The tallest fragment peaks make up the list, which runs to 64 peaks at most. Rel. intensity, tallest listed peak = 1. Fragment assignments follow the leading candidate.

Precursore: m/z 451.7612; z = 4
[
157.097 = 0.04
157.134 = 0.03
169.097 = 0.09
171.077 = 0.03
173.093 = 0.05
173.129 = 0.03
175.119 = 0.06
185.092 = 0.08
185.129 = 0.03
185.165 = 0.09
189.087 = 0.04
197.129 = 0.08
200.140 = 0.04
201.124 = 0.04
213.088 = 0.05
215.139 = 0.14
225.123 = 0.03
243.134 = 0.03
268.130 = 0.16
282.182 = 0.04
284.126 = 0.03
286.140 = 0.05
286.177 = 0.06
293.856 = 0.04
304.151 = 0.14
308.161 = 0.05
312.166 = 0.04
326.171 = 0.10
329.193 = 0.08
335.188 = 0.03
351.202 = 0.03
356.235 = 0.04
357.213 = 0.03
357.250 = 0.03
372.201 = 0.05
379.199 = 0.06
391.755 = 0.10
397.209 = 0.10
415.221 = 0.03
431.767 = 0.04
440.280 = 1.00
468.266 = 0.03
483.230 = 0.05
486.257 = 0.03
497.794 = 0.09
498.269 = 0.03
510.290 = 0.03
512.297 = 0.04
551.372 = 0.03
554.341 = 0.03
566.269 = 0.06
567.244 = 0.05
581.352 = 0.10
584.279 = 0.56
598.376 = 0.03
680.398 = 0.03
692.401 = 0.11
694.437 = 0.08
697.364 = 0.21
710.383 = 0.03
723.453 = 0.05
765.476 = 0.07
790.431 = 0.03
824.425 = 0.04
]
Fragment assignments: 175.119 is y1 +R, 329.193 is y3 +PG, 598.376 is y5 +LR, 356.235 is y6^2 +L, 391.755 is y7^2 +A, 440.280 is y8^2 +P, 293.856 is y8^3, 497.794 is y9^2 +D, 554.341 is y10^2 +L, 372.201 is b3 +TNR, 584.279 is b5 +PD, 697.364 is b6 +I, 312.166 is y3-NH3, 468.266 is y4-NH3, 581.352 is y5-NH3, 694.437 is y6-NH3, 765.476 is y7-NH3, 431.767 is y8-NH3^2, 566.269 is b5-H2O, 157.134 is int(AL-CO), 169.097 is int(PA), 185.092 is int(PD-CO), 185.129 is int(AL), 213.088 is int(PD), 282.182 is int(PAL), 284.126 is int(DPA), 326.171 is int(PDI), 397.209 is int(LDPA), 483.230 is int(NRPD)
Sequences that fit:
#1 TNRPDILDPALLRPGR - low
#2 TNRPDIIDPAILRPGR - low
Leucine and isoleucine cannot be told apart here.
Neutral mass: 1803.016 Da

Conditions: Organism: Homo sapiens. Sample details: extract: multiplexed inhibitor bead enrichment, on-bead trypsin digestion; method: Q Exactive LC-MS/MS. Fragmentation mode: HCD.